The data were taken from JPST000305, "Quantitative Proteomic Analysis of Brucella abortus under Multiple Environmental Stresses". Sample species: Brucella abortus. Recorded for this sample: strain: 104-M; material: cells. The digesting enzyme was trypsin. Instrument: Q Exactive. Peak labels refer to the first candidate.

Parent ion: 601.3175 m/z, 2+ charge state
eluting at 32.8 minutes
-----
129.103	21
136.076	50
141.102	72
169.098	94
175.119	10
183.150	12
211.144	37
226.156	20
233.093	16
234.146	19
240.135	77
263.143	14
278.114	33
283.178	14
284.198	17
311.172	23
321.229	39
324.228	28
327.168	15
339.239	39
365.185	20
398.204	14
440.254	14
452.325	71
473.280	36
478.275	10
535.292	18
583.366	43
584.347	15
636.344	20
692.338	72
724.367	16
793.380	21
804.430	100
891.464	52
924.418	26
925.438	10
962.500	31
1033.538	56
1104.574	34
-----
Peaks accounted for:
* 234.15 = y2
* 365.19 = y3
* 478.28 = y4
* 535.29 = y5
* 636.34 = y6
* 804.43 = y8
* 891.46 = y9
* 962.50 = y10
* 1033.54 = y11
* 1104.57 = y12
* 169.10 = b2
* 240.14 = b3
* 311.17 = b4
* 398.20 = b5
* 724.37 = b9
* 129.10 = y1-18
* 141.10 = a2
* 283.18 = a4
* 327.17 = int. AASP
* 440.25 = int. PATGL
Putative peptide: PAAASPATGLMSK
Match probability: 99%
Mods: none; Molecular formula: C51H88N14O17S; Precursor error: +2.7 ppm; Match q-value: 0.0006; From protein: 2-oxoglutarate dehydrogenase E1 component (sucA, Q57AX5); Taxon: Brucella abortus; Neutral mass: 1200.620 Da